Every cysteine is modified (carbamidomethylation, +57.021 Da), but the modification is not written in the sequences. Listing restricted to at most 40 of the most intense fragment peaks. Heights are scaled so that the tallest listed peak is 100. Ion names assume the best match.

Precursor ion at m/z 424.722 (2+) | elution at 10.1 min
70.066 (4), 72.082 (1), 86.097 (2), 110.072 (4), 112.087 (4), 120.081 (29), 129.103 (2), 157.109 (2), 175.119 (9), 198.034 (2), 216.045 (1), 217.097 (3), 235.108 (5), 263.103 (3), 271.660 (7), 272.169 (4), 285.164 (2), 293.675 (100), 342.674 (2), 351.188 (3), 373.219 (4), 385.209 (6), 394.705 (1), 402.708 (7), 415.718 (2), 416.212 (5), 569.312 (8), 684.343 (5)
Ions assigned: 70.066 is imm(P); 112.087 is imm(R-NH3); 120.081 is imm(F); 157.109 is y1-H2O; 175.119 is y1; 235.108 is a2; 263.103 is b2; 272.169 is y2; 285.164 is y5-NH3²⁺; 293.675 is y5²⁺; 342.674 is y6-NH3²⁺; 351.188 is y6²⁺; 373.219 is y3; 415.718 is p-H2O²⁺; 416.212 is p-NH3²⁺; 569.312 is y5-NH3; 684.343 is y6-NH3
What it could be:
1. FDGRTPR, confident
PTMs: none; Matched intensity: 84%; Cleavages seen: 5 of 6; Protein: Amidohydrolase-related domain-containing protein (FRAAL3131, Q0RL30); Organism: Frankia alni; Neutral mass: 847.429 Da; Stretches of unproven order: G3-R4

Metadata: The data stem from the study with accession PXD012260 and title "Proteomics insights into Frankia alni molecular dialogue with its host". Species of origin: Frankia alni ACN14a. Sample conditions: strain: ACN14a. Protein cleavage by trypsin. The peptides were measured on Q Exactive.